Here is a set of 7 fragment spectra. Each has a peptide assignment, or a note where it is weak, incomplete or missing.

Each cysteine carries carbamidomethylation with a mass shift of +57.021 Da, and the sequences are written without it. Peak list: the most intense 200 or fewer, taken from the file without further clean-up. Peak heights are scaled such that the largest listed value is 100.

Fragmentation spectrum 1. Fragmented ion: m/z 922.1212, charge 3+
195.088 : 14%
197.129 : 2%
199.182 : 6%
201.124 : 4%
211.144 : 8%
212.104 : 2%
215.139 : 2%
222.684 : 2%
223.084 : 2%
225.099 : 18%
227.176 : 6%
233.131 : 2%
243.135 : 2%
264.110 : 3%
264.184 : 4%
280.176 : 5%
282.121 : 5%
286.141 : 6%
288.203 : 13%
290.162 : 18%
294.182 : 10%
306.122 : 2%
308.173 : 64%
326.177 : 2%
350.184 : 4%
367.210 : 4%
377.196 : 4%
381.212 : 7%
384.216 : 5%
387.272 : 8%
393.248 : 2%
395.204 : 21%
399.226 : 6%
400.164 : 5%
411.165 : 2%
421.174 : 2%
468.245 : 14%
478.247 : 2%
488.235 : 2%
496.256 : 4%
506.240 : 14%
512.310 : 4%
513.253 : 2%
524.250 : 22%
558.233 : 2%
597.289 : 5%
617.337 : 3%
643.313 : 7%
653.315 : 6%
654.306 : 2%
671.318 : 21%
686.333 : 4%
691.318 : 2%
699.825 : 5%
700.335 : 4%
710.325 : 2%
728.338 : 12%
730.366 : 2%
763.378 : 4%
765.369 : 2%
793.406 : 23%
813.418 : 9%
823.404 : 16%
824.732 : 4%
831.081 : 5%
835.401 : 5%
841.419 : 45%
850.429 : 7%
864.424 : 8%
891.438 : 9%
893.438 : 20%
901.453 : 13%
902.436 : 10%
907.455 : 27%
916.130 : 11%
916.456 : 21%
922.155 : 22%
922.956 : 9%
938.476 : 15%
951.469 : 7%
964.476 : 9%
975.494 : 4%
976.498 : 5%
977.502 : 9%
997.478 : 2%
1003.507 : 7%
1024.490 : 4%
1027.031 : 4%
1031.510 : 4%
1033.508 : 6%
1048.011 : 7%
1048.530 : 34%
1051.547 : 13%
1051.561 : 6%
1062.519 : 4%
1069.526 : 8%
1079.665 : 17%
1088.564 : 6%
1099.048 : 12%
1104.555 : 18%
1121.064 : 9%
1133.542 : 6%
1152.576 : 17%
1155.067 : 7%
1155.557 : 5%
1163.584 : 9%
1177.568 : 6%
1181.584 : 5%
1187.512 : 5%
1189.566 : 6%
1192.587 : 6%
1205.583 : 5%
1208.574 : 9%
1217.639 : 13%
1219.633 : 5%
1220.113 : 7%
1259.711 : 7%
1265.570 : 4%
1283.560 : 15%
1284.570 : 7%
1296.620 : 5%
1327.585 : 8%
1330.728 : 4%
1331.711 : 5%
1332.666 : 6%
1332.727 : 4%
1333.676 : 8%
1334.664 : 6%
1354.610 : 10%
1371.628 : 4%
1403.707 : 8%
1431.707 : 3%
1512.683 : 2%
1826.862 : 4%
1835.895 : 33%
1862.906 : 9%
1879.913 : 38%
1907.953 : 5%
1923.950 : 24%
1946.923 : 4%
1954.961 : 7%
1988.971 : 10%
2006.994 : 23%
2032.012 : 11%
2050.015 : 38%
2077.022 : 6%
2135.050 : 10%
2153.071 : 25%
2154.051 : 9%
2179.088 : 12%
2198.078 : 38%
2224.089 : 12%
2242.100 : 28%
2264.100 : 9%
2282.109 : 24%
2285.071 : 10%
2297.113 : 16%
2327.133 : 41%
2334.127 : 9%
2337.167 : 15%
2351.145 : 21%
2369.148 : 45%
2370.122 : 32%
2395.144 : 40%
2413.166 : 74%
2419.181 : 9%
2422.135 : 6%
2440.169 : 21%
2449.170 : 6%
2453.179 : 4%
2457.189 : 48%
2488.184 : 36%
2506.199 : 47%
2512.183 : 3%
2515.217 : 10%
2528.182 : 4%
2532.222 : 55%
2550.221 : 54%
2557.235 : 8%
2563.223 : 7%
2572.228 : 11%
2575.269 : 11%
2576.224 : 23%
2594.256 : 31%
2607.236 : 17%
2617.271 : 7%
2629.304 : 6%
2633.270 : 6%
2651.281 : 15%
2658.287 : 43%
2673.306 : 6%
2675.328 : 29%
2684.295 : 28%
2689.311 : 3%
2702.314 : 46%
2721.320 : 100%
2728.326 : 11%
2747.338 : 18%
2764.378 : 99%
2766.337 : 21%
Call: not identified

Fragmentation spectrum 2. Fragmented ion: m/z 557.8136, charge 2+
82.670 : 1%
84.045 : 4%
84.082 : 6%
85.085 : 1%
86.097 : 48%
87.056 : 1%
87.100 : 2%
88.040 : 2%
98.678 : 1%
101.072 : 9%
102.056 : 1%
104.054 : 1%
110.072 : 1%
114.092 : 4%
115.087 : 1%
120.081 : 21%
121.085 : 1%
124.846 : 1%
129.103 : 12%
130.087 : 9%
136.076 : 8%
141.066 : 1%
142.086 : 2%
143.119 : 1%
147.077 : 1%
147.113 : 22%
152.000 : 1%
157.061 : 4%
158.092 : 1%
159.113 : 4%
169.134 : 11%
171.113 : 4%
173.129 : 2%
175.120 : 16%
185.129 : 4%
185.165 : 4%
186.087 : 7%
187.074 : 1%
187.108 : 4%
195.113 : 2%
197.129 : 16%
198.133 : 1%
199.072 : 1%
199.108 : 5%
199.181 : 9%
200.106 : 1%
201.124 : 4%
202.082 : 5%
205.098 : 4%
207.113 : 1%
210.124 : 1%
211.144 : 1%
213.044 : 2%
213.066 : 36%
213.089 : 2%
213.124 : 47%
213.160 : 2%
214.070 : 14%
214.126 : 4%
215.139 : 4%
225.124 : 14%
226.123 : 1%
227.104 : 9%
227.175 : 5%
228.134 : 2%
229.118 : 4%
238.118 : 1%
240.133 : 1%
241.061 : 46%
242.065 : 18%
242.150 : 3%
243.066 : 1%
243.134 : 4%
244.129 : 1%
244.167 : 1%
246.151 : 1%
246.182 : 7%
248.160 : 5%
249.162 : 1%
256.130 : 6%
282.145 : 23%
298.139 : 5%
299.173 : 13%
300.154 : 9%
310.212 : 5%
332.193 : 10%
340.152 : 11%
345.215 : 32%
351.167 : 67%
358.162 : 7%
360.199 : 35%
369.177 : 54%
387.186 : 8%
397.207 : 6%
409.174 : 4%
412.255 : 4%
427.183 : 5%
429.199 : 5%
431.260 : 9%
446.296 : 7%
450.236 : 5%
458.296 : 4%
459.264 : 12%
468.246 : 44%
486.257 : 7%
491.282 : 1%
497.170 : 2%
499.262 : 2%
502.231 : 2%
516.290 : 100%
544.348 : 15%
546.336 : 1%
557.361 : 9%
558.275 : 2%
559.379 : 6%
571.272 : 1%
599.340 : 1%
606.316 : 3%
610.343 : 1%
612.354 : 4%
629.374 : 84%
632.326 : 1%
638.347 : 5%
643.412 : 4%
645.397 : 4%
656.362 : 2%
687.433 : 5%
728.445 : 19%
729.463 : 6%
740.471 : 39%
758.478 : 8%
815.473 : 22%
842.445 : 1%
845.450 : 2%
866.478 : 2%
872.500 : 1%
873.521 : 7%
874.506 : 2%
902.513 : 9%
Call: [Formyl]-LASSVLGVGQR [probable, 90%]
Mass error: -1.4 ppm
Protein: Ribosomal protein L19 (SMACR_12706, A0A8S8ZZE1)
Protein's organism: Sordaria macrospora
Stretches of unproven order: G9-Q10
What each peak is: 84.045 [Q-17 immonium] | 86.097 [L/I immonium] | 87.100 [L/I immonium M+1] | 101.072 [Q immonium] | 114.092 [a1] | 142.086 [b1] | 143.119 [internal-LG-28] | 158.092 [y1-17] | 159.113 [internal-SV-28] | 171.113 [internal-LG] | 175.120 [y1] | 185.129 [a2] | 185.165 [internal-VL-28] | 186.087 [internal-GQ] | 187.108 [internal-SV] | 195.113 [b2-18] | 213.124 [b2] | 213.160 [internal-VL] | 214.126 [b2 M+1] | 282.145 [b3-18] | 300.154 [b3] | 360.199 [y3] | 369.177 [b4-18] | 387.186 [b4] | 459.264 [y4] | 468.246 [b5-18] | 486.257 [b5] | 499.262 [y5-17] | 516.290 [y5] | 599.340 [b6] | 612.354 [y6-17] | 629.374 [y6] | 638.347 [b7-18] | 656.362 [b7] | 728.445 [y7] | 815.473 [y8] | 902.513 [y9]

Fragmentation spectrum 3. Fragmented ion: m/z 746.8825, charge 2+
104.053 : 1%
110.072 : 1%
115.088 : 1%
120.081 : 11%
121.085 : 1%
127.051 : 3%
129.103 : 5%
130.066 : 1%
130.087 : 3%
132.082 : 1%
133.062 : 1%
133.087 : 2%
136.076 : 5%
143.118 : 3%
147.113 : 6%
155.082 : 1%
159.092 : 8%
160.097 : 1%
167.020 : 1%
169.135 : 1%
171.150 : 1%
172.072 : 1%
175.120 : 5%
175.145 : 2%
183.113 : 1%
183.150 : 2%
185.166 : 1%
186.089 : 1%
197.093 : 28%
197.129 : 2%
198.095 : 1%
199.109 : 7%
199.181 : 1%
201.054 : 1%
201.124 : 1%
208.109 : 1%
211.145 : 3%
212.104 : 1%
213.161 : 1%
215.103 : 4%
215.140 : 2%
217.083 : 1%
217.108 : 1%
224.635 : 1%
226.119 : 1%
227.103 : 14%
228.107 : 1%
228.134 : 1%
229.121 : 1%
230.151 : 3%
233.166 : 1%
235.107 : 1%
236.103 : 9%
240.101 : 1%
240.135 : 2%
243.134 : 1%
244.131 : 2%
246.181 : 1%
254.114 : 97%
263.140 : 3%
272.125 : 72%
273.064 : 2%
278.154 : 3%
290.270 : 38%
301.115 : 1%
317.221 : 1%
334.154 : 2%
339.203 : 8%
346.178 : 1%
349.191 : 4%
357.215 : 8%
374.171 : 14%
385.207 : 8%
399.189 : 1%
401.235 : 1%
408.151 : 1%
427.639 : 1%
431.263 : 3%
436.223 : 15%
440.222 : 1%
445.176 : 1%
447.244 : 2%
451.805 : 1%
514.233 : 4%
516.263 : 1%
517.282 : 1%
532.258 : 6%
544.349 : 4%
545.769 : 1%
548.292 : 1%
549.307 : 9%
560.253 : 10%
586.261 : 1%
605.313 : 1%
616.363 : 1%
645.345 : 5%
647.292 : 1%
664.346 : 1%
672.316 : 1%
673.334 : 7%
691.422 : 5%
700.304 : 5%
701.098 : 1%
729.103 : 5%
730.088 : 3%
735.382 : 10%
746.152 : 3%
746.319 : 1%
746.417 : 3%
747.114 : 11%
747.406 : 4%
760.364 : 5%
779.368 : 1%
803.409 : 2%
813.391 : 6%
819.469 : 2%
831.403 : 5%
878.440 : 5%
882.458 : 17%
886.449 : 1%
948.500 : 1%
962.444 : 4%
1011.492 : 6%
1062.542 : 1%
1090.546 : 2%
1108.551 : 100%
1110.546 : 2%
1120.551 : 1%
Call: [Formyl]-VSGIPEFWLSAMK [probable, 85%]; alternatively VS[Formyl]GIPEFWLSAMK [unlikely, 5%]
These differ only in where the modification sits.
Mass error: +4.9 ppm
Protein: Nucleosome assembly protein (SMACR_04506, A0A8S9A309)
Protein's organism: Sordaria macrospora
Stretches of unproven order: V1-S2
What each peak is (best match): 104.053 [M immonium] | 120.081 [F immonium] | 121.085 [F immonium M+1] | 129.103 [y1-18] | 130.087 [y1-17] | 147.113 [y1] | 159.092 [W immonium] | 160.097 [W immonium M+1] | 183.113 [internal-LS-18] | 183.150 [internal-IP-28] | 197.093 [b2-18] | 198.095 [b2-18 M+1] | 199.109 [internal-PE-28] | 201.124 [internal-LS] | 211.145 [internal-IP] | 215.103 [b2] | 227.103 [internal-PE] | 228.107 [internal-PE M+1] | 244.131 [a3] | 254.114 [b3-18] | 272.125 [b3] | 278.154 [y2] | 334.154 [internal-FW] | 349.191 [y3] | 357.215 [a4] | 374.171 [internal-PEF] | 385.207 [b4] | 436.223 [y4] | 545.769 [y9-18^2] | 549.307 [y5] | 560.253 [internal-PEFW] | 673.334 [internal-PEFWL] | 735.382 [y6] | 760.364 [internal-PEFWLS] | 882.458 [y7] | 1011.492 [y8] | 1090.546 [y9-18] | 1108.551 [y9]

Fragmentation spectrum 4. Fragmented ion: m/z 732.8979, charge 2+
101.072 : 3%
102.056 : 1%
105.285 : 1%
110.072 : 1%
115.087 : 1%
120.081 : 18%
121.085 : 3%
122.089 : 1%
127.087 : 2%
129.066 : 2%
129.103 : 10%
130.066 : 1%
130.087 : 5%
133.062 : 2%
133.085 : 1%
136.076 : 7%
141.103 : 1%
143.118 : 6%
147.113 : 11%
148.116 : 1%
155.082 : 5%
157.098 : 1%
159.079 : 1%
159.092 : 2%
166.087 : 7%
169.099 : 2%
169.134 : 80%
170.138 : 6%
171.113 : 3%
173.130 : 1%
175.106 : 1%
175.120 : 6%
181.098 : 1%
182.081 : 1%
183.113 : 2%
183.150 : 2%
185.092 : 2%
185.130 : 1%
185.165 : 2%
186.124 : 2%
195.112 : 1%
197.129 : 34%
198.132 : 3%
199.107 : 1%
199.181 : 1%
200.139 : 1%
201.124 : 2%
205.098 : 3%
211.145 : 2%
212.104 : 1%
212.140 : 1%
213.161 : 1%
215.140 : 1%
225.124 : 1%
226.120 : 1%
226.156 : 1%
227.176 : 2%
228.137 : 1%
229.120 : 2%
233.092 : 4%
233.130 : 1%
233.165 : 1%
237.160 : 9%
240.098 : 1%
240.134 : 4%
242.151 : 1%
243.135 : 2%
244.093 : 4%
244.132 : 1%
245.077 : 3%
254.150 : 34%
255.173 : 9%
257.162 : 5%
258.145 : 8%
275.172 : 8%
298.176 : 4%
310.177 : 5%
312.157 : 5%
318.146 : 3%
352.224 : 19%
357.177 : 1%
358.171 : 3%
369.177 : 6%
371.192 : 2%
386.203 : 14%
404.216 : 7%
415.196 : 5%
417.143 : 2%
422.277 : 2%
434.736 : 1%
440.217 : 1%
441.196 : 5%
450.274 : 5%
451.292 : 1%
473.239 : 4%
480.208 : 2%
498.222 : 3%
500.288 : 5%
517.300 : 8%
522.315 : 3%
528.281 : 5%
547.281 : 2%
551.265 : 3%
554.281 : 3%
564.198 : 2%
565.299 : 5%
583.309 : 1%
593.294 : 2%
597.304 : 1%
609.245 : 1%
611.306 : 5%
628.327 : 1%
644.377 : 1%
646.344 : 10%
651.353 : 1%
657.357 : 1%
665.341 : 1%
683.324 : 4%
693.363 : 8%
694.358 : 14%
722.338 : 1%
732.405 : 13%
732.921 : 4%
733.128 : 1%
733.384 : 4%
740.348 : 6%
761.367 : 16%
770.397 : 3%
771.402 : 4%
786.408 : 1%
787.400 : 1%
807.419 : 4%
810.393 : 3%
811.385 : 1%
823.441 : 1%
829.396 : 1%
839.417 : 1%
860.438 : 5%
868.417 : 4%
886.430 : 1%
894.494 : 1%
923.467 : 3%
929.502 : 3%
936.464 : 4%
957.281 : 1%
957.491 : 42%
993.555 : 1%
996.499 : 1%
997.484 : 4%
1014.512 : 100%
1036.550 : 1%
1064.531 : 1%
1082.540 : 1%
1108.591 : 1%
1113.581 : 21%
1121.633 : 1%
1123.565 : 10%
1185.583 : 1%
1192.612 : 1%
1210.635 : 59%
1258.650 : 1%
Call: [Formyl]-ILPVGPVDEIEQK [probable, 85%]
Mass error: -4.0 ppm
Protein: Malate dehydrogenase (SMACR_08400, A0A8S8ZBS2)
Protein's organism: Sordaria macrospora
Stretches of unproven order: I1-L2
What each peak is: 101.072 [Q immonium] | 102.056 [E immonium] | 127.087 [internal-GP-28] | 129.103 [y1-18] | 130.087 [y1-17] | 147.113 [y1] | 148.116 [y1 M+1] | 155.082 [internal-GP] | 157.098 [internal-VG] | 169.134 [internal-PV-28] | 170.138 [internal-PV-28 M+1] | 183.150 [internal-LP-28] | 197.129 [internal-PV] | 198.132 [internal-PV M+1] | 211.145 [internal-LP] | 215.140 [internal-EI-28] | 225.124 [internal-EI-18] | 227.176 [a2] | 237.160 [b2-18] | 243.135 [internal-EI] | 245.077 [internal-DE] | 254.150 [internal-PVG] | 255.173 [b2] | 257.162 [y2-18] | 258.145 [y2-17] | 275.172 [y2] | 312.157 [internal-PVD] | 352.224 [b3] | 369.177 [internal-GPVD] | 371.192 [internal-IEQ] | 386.203 [y3-18] | 404.216 [y3] | 441.196 [internal-PVDE] | 450.274 [internal-PVGPV] | 451.292 [b4] | 517.300 [y4] | 554.281 [internal-PVDEI] | 565.299 [internal-PVGPVD] | 597.304 [y11-17^2] | 628.327 [y5-18] | 646.344 [y5] | 683.324 [internal-PVDEIE] | 761.367 [y6] | 860.438 [y7] | 957.491 [y8] | 996.499 [y9-18] | 997.484 [y9-17] | 1014.512 [y9] | 1113.581 [y10] | 1210.635 [y11]

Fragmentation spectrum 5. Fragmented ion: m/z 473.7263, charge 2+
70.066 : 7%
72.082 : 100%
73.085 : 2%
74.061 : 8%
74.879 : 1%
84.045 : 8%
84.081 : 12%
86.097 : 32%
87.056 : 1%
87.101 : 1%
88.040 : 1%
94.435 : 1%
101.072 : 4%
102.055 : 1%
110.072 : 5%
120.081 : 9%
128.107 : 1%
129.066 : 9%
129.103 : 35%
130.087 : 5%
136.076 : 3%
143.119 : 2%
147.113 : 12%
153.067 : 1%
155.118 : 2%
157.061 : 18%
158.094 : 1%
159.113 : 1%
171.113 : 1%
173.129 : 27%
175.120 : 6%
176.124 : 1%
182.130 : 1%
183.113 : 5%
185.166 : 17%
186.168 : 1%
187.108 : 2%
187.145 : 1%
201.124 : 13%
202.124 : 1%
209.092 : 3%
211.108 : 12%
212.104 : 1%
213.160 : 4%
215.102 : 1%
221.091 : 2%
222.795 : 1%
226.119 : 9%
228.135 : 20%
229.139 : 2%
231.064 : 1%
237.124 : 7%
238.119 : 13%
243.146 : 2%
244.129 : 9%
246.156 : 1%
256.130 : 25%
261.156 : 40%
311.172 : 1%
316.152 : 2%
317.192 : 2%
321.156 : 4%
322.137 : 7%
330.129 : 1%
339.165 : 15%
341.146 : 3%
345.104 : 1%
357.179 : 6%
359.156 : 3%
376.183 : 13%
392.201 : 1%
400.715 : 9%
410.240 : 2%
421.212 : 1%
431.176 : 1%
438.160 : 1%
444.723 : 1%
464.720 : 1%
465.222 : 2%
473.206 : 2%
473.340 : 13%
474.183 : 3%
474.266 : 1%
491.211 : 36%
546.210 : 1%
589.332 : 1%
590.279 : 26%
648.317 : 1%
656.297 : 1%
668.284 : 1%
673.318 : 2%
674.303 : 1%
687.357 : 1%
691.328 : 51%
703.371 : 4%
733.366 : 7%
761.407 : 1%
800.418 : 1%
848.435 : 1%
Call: [Formyl]-QVTVDDNK [probable, 90%]
Mass error: -2.4 ppm
Protein: Pyruvate carboxylase (SMACR_05967, A0A8S8ZUM7)
Protein's organism: Sordaria macrospora
Stretches of unproven order: none
What each peak is: 72.082 [V immonium] | 73.085 [V immonium M+1] | 74.061 [T immonium] | 84.045 [Q-17 immonium] | 84.081 [K-17 immonium] | 87.056 [N immonium] | 88.040 [D immonium] | 101.072 [Q immonium] | 129.066 [a1] | 129.103 [y1-18] | 130.087 [y1-17] | 147.113 [y1] | 157.061 [b1] | 173.129 [internal-VT-28] | 183.113 [internal-VT-18] | 187.108 [internal-VD-28] | 201.124 [internal-VT] | 215.102 [internal-VD] | 228.135 [a2] | 229.139 [a2 M+1] | 231.064 [internal-DD] | 238.119 [b2-18] | 243.146 [y2-18] | 244.129 [y2-17] | 256.130 [b2] | 261.156 [y2] | 316.152 [internal-TVD] | 330.129 [internal-VDD] | 339.165 [b3-18] | 345.104 [internal-DDN] | 357.179 [b3] | 359.156 [y3-17] | 376.183 [y3] | 431.176 [internal-TVDD] | 464.720 [parent-18^2] | 491.211 [y4] | 590.279 [y5] | 668.284 [b6-18] | 673.318 [y6-18] | 674.303 [y6-17] | 691.328 [y6]

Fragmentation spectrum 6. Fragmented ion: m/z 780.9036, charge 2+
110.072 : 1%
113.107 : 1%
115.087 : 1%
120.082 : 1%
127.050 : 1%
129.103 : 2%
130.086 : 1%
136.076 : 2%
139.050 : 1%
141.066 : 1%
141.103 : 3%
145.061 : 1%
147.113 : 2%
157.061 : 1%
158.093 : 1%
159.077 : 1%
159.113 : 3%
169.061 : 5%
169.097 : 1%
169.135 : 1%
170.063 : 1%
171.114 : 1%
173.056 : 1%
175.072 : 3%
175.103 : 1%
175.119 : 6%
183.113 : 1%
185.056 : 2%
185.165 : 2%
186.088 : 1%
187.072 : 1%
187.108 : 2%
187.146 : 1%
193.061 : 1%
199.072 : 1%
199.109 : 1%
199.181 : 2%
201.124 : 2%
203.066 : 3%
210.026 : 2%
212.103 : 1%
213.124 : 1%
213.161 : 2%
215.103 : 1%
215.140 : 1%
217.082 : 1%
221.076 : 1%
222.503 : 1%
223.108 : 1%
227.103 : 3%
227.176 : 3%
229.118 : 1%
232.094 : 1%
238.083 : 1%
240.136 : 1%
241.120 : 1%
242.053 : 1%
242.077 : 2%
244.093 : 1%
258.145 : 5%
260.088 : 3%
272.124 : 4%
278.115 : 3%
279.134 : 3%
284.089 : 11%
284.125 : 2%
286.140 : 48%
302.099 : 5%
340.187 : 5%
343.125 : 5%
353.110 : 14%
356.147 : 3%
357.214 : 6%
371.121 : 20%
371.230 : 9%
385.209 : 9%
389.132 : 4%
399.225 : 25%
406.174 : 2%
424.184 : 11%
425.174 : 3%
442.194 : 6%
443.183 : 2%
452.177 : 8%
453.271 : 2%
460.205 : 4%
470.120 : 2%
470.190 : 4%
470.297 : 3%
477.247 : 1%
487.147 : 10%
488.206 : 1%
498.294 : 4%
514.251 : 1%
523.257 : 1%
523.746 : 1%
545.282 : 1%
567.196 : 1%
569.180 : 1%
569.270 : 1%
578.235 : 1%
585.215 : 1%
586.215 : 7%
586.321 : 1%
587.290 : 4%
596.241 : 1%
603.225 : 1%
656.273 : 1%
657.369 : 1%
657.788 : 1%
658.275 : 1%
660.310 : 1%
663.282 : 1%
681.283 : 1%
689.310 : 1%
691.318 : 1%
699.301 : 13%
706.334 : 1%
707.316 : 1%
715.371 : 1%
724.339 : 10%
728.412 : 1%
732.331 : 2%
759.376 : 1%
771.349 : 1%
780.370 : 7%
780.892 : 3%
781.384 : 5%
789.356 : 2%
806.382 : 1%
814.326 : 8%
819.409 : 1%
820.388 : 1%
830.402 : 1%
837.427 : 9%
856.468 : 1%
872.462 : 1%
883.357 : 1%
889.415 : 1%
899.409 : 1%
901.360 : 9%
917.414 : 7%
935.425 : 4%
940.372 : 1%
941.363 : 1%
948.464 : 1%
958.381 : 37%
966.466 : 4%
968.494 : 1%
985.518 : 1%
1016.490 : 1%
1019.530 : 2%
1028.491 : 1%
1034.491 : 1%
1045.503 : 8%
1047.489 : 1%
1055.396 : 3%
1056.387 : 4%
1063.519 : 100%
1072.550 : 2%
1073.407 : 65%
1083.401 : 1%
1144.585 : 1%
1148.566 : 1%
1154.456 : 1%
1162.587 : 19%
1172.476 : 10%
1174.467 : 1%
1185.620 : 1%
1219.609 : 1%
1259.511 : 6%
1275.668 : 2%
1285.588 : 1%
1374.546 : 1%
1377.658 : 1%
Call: GDIIVPELHD[Dehydrated]ASGQK [possible, 50%]; alternatively GDIIVPELHDAS[Dehydrated]GQK [unlikely, 30%]
These differ only in where the modification sits.
What each peak is (best match): 110.072 [H immonium] | 129.103 [y1-18] | 130.086 [y1-17] | 145.061 [a2] | 147.113 [y1] | 173.056 [b2] | 258.145 [a3] | 286.140 [b3] | 340.187 [internal-PEL] | 371.230 [a4] | 399.225 [b4] | 470.297 [a5] | 477.247 [internal-PELH] | 498.294 [b5] | 523.257 [y10-18^2] | 523.746 [y10-17^2] | 569.270 [y6-18] | 706.334 [y7-18] | 707.316 [y7-17] | 724.339 [y7] | 819.409 [y8-18] | 837.427 [y8] | 948.464 [y9-18] | 966.466 [y9] | 1045.503 [y10-18] | 1063.519 [y10] | 1144.585 [y11-18] | 1162.587 [y11] | 1275.668 [y12]

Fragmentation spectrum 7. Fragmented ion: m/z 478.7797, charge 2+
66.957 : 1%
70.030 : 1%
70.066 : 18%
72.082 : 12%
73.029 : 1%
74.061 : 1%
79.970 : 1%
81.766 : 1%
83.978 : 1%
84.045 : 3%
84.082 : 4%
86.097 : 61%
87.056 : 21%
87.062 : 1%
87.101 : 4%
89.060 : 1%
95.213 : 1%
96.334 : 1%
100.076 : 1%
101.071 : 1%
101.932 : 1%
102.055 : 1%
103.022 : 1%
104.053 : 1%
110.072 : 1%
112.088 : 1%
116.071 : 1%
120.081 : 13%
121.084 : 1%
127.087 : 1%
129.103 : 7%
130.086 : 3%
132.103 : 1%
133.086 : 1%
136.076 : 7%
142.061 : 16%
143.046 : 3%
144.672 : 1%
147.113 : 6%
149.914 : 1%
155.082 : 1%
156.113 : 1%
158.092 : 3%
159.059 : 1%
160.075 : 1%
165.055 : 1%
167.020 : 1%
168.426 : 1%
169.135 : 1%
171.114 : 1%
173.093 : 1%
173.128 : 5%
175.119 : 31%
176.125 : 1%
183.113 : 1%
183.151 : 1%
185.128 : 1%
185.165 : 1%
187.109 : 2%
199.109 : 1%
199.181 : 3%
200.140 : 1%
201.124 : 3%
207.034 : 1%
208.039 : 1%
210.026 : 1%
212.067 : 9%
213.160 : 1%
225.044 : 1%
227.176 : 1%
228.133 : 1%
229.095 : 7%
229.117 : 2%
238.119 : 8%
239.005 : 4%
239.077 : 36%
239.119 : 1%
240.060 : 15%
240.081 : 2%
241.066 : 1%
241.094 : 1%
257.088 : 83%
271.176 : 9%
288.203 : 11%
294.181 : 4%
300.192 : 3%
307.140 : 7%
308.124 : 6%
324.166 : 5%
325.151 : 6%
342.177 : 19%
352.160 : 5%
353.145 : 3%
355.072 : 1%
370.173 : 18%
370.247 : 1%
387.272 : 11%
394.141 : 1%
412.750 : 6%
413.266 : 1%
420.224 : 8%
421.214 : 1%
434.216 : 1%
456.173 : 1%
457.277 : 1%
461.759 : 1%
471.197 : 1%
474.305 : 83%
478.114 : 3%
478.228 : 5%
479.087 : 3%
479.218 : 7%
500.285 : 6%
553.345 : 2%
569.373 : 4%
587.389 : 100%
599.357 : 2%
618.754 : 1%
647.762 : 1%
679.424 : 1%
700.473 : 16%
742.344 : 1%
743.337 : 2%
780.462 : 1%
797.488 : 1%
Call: [Formyl]-NNLLSVIR [probable, 85%]
Mass error: -0.2 ppm
Protein: Serine/threonine-protein phosphatase (SMACR_02648, A0A8S9A841)
Protein's organism: Sordaria macrospora
Stretches of unproven order: none
What each peak is: 72.082 [V immonium] | 86.097 [L/I immonium] | 87.056 [N immonium] | 87.101 [L/I immonium M+1] | 112.088 [R-17 immonium] | 143.046 [b1] | 158.092 [y1-17] | 173.128 [internal-LS-28] | 175.119 [y1] | 176.125 [y1 M+1] | 183.113 [internal-LS-18] | 185.165 [internal-VI-28] | 187.109 [internal-SV] | 199.181 [internal-LL-28] | 200.140 [internal-NL-28] | 201.124 [internal-LS] | 213.160 [internal-VI] | 227.176 [internal-LL] | 228.133 [internal-NL] | 229.095 [a2] | 239.077 [b2-18] | 240.060 [b2-17] | 240.081 [b2-18 M+1] | 241.066 [b2-17 M+1] | 257.088 [b2] | 271.176 [y2-17] | 288.203 [y2] | 300.192 [internal-LSV] | 342.177 [a3] | 352.160 [b3-18] | 353.145 [b3-17] | 370.173 [b3] | 370.247 [y3-17] | 387.272 [y3] | 457.277 [y4-17] | 474.305 [y4] | 569.373 [y5-18] | 587.389 [y5] | 700.473 [y6] | 797.488 [y7-17]

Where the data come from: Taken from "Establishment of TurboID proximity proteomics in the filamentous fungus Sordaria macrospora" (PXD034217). Organism: Sordaria macrospora. The study establishes TurboID-based proximity labeling (BioID) in the filamentous fungus Sordaria macrospora, using the STRIPAK complex interactor SCI1 as bait. Four biological replicates of a deletion strain complemented with SCI1-TurboID and four of a control strain expressing free TurboID were biotin-boosted, and biotinylated proteins were affinity-enriched and quantified label-free. Sample conditions: material: mycelium; medium: Sordaria Westergaard's medium with 50 nM biotin and 40 mg/L arginine; time: 4 days growth; treatment: biotin boost 10 µM, 30 min; extract: biotin affinity purification (Strep-Tactin). Enzyme: trypsin. Measurements were performed with Q Exactive HF as the instrument. Where isotope peaks gave a fragment's charge, it was converted to its singly charged m/z.